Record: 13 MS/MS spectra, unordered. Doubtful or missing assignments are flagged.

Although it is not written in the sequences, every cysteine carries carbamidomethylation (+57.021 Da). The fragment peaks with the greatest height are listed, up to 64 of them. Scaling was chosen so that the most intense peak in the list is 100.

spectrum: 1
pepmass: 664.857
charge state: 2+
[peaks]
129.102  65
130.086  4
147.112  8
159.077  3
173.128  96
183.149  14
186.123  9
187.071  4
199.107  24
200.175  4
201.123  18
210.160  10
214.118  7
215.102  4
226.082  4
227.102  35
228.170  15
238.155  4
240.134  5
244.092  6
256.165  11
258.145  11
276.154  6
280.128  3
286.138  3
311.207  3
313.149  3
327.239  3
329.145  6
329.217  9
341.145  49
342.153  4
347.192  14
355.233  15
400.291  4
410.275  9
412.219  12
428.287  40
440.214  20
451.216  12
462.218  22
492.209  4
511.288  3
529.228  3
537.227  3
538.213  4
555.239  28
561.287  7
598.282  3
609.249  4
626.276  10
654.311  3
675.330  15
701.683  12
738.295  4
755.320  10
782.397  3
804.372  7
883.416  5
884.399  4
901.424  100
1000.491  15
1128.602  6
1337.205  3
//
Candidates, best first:
1) TVKVPENVDAEK [0.99]
Residues whose order the peaks leave open: T1-V2
Marked peaks:
* 129.102 = y1-H2O
* 130.086 = y1-NH3
* 147.112 = y1
* 159.077 = internal-DA-CO
* 173.128 = a2
* 186.123 = internal-NV-CO
* 187.071 = internal-DA
* 199.107 = internal-PE-CO
* 200.175 = internal-VK-CO
* 201.123 = b2
* 214.118 = internal-NV
* 215.102 = internal-VD
* 226.082 = internal-EN-H2O
* 227.102 = internal-PE
* 228.170 = internal-VK
* 244.092 = internal-EN
* 258.145 = y2-H2O
* 276.154 = y2
* 286.138 = internal-VDA
* 311.207 = b3-H2O
* 327.239 = internal-VKV
* 329.145 = internal-NVD
* 329.217 = b3
* 341.145 = internal-PEN
* 347.192 = y3
* 400.291 = a4
* 410.275 = b4-H2O
* 428.287 = b4
* 440.214 = internal-VPEN
* 451.216 = y8^2
* 462.218 = y4
* 555.239 = internal-PENVD
* 561.287 = y5
* 626.276 = internal-PENVDA
* 675.330 = y6
* 804.372 = y7
* 883.416 = y8-H2O
* 884.399 = y8-NH3
* 901.424 = y8
* 1000.491 = y9

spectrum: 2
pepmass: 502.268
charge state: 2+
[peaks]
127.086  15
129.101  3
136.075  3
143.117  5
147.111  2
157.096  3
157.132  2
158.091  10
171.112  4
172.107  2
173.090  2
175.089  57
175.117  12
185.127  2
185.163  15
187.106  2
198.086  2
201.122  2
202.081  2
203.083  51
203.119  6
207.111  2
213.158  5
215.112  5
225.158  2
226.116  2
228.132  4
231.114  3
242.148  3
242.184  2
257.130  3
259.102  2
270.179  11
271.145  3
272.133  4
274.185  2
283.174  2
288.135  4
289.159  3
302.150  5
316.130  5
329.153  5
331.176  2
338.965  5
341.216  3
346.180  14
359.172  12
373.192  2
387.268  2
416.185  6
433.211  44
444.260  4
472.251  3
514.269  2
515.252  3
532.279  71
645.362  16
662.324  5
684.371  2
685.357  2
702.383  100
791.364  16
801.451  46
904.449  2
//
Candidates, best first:
1) AMVGIVSGGGR [0.99]
Residues whose order the peaks leave open: A1-M2
Marked peaks:
* 129.101 = internal-VG-CO
* 143.117 = internal-GI-CO
* 157.096 = internal-VG
* 158.091 = y1-NH3
* 171.112 = internal-GI
* 175.089 = a2
* 175.117 = y1
* 185.163 = internal-IV-CO
* 187.106 = internal-VS
* 202.081 = internal-SGG
* 203.083 = b2
* 203.119 = internal-MV-CO
* 213.158 = internal-IV
* 215.112 = y2-NH3
* 231.114 = internal-MV
* 259.102 = internal-SGGG
* 270.179 = internal-VGI
* 272.133 = y3-NH3
* 288.135 = internal-MVG
* 289.159 = y3
* 302.150 = b3
* 329.153 = y4-NH3
* 331.176 = a4
* 346.180 = y4
* 359.172 = b4
* 416.185 = y5-NH3
* 433.211 = y5
* 444.260 = a5
* 472.251 = b5
* 514.269 = y6-H2O
* 515.252 = y6-NH3
* 532.279 = y6
* 645.362 = y7
* 684.371 = y8-H2O
* 685.357 = y8-NH3
* 702.383 = y8
* 801.451 = y9

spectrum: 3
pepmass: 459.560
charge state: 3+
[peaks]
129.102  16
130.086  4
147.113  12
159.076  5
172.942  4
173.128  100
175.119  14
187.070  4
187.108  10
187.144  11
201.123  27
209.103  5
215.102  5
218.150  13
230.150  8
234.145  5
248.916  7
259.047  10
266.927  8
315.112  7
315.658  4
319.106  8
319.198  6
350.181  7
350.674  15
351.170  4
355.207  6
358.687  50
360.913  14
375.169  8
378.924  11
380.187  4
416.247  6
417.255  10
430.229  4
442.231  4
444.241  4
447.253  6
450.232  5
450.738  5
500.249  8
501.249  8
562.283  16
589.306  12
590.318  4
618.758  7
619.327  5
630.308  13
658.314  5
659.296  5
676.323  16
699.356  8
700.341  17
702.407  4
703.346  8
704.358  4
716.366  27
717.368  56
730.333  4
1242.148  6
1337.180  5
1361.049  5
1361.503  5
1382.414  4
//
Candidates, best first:
1) TKVDADANDQTAK [0.99]
Residues whose order the peaks leave open: T1-K2, V3-D4, A5-D6
Marked peaks:
* 129.102 = y1-H2O
* 130.086 = y1-NH3
* 147.113 = y1
* 201.123 = y2-NH3
* 218.150 = y2
* 230.150 = b2
* 315.658 = b6^2
* 319.198 = y3
* 416.247 = a4
* 430.229 = y4-NH3
* 444.241 = b4
* 447.253 = y4
* 562.283 = y5
* 630.308 = b6
* 658.314 = y6-H2O
* 659.296 = y6-NH3
* 676.323 = y6
* 730.333 = y7-NH3

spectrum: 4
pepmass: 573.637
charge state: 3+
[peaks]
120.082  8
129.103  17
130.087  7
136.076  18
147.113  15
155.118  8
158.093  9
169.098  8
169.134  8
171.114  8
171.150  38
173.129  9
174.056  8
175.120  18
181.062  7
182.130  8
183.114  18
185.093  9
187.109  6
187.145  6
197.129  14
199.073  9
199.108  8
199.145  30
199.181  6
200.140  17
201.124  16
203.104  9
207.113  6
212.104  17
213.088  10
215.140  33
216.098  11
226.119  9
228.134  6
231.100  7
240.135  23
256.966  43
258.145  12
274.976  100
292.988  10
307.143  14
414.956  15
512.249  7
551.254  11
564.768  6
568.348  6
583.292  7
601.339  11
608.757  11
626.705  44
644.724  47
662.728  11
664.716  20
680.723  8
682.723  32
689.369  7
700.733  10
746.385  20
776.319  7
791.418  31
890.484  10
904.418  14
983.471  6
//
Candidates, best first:
1) VVVVGNPANTNAYICK [0.90]
Residues whose order the peaks leave open: V3-N6, P7-A8, N9-A12, Y13-I14
Marked peaks:
* 129.103 = y1-H2O
* 130.087 = y1-NH3
* 136.076 = immonium Y
* 147.113 = y1
* 171.150 = a2
* 199.145 = b2
* 307.143 = y2
* 568.348 = b6
* 583.292 = y4
* 983.471 = y8

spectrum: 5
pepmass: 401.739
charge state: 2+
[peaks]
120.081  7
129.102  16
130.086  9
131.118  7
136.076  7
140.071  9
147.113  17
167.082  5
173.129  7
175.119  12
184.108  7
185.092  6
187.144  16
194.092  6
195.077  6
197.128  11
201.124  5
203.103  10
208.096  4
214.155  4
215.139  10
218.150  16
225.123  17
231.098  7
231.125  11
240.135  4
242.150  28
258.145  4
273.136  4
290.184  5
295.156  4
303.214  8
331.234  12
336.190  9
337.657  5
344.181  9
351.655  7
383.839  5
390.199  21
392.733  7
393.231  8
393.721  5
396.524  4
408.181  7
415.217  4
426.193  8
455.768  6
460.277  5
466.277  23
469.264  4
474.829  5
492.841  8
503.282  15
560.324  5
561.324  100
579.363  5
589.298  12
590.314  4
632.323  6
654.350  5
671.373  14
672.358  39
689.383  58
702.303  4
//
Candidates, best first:
1) IQTELAK [0.95]
Residues whose order the peaks leave open: none
Marked peaks:
* 129.102 = y1-H2O
* 130.086 = y1-NH3
* 147.113 = y1
* 201.124 = y2-NH3
* 203.103 = internal-TE-CO
* 214.155 = a2
* 218.150 = y2
* 225.123 = b2-NH3
* 231.098 = internal-TE
* 242.150 = b2
* 331.234 = y3
* 336.190 = y6-H2O^2
* 344.181 = internal-TEL
* 392.733 = prec-H2O^2
* 415.217 = internal-TELA
* 460.277 = y4
* 561.324 = y5
* 671.373 = y6-H2O
* 672.358 = y6-NH3
* 689.383 = y6

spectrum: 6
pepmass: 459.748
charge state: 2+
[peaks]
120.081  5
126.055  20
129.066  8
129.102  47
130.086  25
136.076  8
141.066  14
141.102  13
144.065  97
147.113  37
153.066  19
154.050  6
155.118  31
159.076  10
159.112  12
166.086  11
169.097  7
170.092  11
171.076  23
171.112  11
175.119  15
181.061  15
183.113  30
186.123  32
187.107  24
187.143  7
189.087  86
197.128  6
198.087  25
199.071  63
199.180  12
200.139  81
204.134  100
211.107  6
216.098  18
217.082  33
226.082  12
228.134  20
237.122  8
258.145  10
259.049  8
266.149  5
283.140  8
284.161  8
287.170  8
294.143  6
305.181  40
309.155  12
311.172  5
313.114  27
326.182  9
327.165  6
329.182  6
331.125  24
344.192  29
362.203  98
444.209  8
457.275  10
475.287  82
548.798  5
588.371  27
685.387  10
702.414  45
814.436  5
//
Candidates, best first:
1) DTNIIGTGK [0.99]
Residues whose order the peaks leave open: D1-T2
Marked peaks:
* 129.102 = y1-H2O
* 130.086 = y1-NH3
* 141.066 = internal-GT-H2O
* 147.113 = y1
* 159.076 = internal-GT
* 171.112 = internal-IG
* 186.123 = y2-H2O
* 187.107 = y2-NH3
* 189.087 = a2
* 198.087 = internal-TN-H2O
* 199.071 = b2-H2O
* 200.139 = internal-NI-CO
* 204.134 = y2
* 216.098 = internal-TN
* 217.082 = b2
* 228.134 = internal-NI
* 287.170 = y3-H2O
* 305.181 = y3
* 311.172 = internal-TNI-H2O
* 313.114 = b3-H2O
* 329.182 = internal-TNI
* 331.125 = b3
* 344.192 = y4-H2O
* 362.203 = y4
* 444.209 = b4
* 457.275 = y5-H2O
* 475.287 = y5
* 588.371 = y6
* 685.387 = y7-NH3
* 702.414 = y7

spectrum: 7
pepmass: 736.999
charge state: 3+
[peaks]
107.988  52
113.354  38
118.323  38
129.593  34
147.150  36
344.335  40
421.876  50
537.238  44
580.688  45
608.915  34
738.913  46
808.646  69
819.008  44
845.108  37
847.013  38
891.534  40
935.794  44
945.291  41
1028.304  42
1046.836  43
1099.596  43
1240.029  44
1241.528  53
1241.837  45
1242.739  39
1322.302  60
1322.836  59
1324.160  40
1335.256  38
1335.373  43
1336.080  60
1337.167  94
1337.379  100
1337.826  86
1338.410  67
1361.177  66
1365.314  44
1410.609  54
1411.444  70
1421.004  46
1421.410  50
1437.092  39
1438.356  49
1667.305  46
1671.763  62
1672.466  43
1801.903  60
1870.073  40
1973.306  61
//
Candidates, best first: none found

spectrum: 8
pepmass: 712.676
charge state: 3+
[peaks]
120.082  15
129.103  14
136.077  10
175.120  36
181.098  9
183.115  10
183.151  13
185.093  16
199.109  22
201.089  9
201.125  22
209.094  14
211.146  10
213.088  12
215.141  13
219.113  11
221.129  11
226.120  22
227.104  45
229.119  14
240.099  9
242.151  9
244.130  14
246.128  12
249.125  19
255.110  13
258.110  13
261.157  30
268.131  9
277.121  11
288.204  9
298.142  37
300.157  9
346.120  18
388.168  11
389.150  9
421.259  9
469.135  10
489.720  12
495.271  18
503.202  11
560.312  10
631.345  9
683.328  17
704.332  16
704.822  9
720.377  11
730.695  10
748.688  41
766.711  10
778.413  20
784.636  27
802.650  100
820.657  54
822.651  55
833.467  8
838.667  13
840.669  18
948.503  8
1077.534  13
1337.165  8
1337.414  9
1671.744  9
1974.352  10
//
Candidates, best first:
1) ANCIDSTAEPEAVFAGELNK [0.90]
Residues whose order the peaks leave open: A1-C3, I4-V13, G16-L18, N19-K20
Marked peaks:
* 120.082 = immonium F
* 129.103 = y1-H2O
* 244.130 = y2-NH3
* 261.157 = y2
* 346.120 = b3
* 560.312 = y5
* 631.345 = y6
* 778.413 = y7

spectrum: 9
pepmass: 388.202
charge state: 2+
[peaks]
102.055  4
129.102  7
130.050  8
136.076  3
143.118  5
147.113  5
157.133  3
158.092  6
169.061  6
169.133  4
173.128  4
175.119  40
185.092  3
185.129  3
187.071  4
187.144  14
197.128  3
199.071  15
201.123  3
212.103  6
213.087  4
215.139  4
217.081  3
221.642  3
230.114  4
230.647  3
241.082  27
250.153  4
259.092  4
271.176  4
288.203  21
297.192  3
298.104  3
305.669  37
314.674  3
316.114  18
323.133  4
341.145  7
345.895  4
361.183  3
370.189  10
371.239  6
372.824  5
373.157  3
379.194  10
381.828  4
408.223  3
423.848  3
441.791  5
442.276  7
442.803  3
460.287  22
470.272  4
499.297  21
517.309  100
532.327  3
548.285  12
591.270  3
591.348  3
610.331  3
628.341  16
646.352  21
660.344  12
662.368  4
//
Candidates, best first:
1) [Acetyl]-SEGATIR [0.70]
Marked peaks:
* 102.055 = a1
* 130.050 = b1
* 158.092 = y1-NH3
* 169.061 = internal-EG-H2O
* 175.119 = y1
* 187.071 = internal-EG
* 187.144 = internal-TI-CO
* 197.128 = internal-TI-H2O
* 212.103 = internal-GAT-H2O
* 215.139 = internal-TI
* 221.642 = y4-H2O^2
* 230.114 = internal-GAT
* 230.647 = y4^2
* 241.082 = b2-H2O
* 250.153 = y5-H2O^2
* 259.092 = b2
* 271.176 = y2-NH3
* 288.203 = y2
* 298.104 = b3-H2O
* 314.674 = y6-H2O^2
* 316.114 = b3
* 371.239 = y3-H2O
* 379.194 = prec-H2O^2
* 442.276 = y4-H2O
* 460.287 = y4
* 499.297 = y5-H2O
* 517.309 = y5
* 628.341 = y6-H2O
* 646.352 = y6

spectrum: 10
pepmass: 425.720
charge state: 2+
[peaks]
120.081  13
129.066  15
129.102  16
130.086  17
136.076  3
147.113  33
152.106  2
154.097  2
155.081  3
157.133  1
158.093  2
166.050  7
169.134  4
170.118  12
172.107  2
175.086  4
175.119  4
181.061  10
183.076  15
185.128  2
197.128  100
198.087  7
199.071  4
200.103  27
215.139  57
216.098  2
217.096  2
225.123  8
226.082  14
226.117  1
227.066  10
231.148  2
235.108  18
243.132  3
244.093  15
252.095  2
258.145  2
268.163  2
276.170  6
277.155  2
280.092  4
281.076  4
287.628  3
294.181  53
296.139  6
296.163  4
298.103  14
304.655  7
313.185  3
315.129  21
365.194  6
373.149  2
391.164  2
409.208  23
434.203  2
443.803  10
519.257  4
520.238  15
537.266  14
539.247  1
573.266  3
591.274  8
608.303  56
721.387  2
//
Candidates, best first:
1) EIAQDFK [0.95]
Residues whose order the peaks leave open: none
Marked peaks:
* 120.081 = immonium F
* 129.102 = y1-H2O
* 130.086 = y1-NH3
* 147.113 = y1
* 157.133 = internal-IA-CO
* 172.107 = internal-AQ-CO
* 185.128 = internal-IA
* 200.103 = internal-AQ
* 215.139 = a2
* 216.098 = internal-QD-CO
* 225.123 = b2-H2O
* 243.132 = b2
* 244.093 = internal-QD
* 276.170 = y2-H2O
* 277.155 = y2-NH3
* 294.181 = y2
* 296.139 = y5-NH3^2
* 296.163 = b3-H2O
* 304.655 = y5^2
* 313.185 = internal-IAQ
* 315.129 = internal-AQD
* 391.164 = internal-QDF
* 409.208 = y3
* 519.257 = y4-H2O
* 520.238 = y4-NH3
* 537.266 = y4
* 539.247 = b5-H2O
* 591.274 = y5-NH3
* 608.303 = y5
* 721.387 = y6

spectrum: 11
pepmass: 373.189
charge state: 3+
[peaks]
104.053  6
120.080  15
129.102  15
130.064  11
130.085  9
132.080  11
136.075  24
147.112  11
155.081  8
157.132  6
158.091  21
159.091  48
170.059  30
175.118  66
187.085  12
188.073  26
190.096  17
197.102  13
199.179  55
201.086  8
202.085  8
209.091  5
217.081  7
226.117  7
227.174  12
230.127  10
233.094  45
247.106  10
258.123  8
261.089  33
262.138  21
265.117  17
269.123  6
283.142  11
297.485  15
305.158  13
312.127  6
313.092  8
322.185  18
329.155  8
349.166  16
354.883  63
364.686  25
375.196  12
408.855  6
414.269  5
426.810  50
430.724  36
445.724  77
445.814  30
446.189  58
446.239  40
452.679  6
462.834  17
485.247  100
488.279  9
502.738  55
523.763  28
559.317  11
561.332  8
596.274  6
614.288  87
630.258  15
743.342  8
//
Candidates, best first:
1) AWDELKAER [0.35]
Marked peaks:
* 158.091 = y1-NH3
* 159.091 = immonium W
* 175.118 = y1
* 230.127 = a2
* 258.123 = b2
* 375.196 = y3
* 430.724 = y7^2
* 523.763 = y8^2

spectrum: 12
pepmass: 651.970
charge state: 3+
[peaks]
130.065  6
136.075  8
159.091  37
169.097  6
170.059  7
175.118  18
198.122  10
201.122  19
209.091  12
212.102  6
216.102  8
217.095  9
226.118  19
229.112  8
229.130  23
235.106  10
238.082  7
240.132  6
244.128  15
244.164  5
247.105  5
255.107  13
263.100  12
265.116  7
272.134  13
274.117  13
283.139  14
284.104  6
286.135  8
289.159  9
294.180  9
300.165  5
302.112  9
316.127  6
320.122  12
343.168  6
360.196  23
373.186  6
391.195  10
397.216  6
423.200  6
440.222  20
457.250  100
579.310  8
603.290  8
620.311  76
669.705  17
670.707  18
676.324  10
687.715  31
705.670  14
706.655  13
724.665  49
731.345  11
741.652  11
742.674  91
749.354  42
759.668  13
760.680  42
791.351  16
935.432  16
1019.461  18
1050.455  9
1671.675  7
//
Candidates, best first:
1) ANGFDGLDLDWEYPANR via the M+1 peak [0.90]
Residues whose order the peaks leave open: A1-L9
Marked peaks:
* 136.075 = immonium Y
* 159.091 = immonium W
* 175.118 = y1
* 229.130 = y4^2
* 272.134 = y2-NH3
* 283.139 = internal-PAN
* 289.159 = y2
* 320.122 = internal-GFD
* 343.168 = y3-NH3
* 360.196 = y3
* 440.222 = y4-NH3
* 457.250 = y4
* 603.290 = y5-NH3
* 620.311 = y5
* 731.345 = y6-H2O
* 749.354 = y6
* 935.432 = y7
* 1050.455 = y8

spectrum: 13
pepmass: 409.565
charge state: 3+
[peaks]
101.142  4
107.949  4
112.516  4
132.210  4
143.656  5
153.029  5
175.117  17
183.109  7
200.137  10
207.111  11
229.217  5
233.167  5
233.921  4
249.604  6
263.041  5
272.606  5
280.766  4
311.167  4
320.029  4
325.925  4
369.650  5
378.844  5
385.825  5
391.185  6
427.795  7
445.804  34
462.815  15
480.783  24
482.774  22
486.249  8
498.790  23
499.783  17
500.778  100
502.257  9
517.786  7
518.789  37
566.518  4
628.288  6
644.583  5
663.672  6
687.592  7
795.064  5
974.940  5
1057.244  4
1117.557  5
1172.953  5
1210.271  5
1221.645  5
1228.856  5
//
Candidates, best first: not identified

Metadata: The sample analysed here came from Mytilus galloprovincialis. The sample: material: digestive gland. For digestion, trypsin was used. Instrument of acquisition: LTQ Orbitrap Velos.